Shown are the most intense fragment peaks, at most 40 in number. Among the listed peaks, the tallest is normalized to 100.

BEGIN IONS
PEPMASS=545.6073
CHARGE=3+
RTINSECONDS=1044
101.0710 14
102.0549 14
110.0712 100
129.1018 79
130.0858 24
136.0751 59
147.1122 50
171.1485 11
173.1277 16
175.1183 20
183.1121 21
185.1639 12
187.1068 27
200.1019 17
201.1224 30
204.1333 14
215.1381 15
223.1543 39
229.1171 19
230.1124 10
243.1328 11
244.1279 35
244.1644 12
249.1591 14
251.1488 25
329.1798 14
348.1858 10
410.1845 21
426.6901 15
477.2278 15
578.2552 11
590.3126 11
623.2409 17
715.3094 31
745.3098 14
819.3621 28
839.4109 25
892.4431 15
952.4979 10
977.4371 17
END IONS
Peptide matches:
* YLRPSQGNELESNK 90%
Molecular formula: C69H111N21O25
Theoretical neutral mass: 1633.8060 Da
Precursor error: -3.6 ppm
Matched intensity: 35%
Backbone bonds with an ion: 4 of 13
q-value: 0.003
Identified fragments: 101.0710 -> imm(Q), 102.0549 -> imm(E), 129.1018 -> y1-H2O, 130.0858 -> y1-NH3, 136.0751 -> imm(Y), 147.1122 -> y1, 230.1124 -> y4-H2O 2+, 244.1279 -> y2-NH3, 249.1591 -> a2, 348.1858 -> y3, 477.2278 -> y4, 590.3126 -> y5

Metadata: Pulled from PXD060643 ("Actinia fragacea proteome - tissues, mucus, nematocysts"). The specimen is from Actinia fragacea. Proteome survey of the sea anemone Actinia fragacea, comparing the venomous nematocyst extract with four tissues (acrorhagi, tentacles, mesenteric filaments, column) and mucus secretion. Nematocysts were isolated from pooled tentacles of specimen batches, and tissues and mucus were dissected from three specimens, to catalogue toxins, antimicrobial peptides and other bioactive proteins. Sample conditions: extract: SDT buffer protein extract, trypsin digest. Proteins were subjected to digestion with trypsin. The instrument in this experiment was Q Exactive HF; ions were fragmented by HCD.